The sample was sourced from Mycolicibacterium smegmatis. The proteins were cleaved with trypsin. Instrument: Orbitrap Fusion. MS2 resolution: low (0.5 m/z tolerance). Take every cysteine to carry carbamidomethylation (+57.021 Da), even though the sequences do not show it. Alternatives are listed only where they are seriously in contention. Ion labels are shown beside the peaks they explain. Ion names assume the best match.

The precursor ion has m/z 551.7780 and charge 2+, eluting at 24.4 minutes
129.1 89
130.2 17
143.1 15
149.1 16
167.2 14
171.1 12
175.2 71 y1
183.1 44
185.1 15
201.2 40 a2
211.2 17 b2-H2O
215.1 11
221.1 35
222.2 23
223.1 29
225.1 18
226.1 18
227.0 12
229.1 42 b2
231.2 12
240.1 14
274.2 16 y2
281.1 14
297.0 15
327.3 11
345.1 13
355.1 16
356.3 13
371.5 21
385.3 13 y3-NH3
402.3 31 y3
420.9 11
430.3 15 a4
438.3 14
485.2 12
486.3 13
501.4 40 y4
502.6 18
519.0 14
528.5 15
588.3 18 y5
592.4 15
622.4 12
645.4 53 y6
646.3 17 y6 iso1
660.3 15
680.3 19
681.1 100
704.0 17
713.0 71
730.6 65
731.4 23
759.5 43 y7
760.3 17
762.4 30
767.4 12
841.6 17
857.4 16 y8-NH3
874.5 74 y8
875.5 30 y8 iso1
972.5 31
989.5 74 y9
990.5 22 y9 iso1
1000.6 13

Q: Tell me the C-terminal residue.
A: The residue is arginine (R).

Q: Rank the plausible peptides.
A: {"IDDNGSVQVR": "99%"}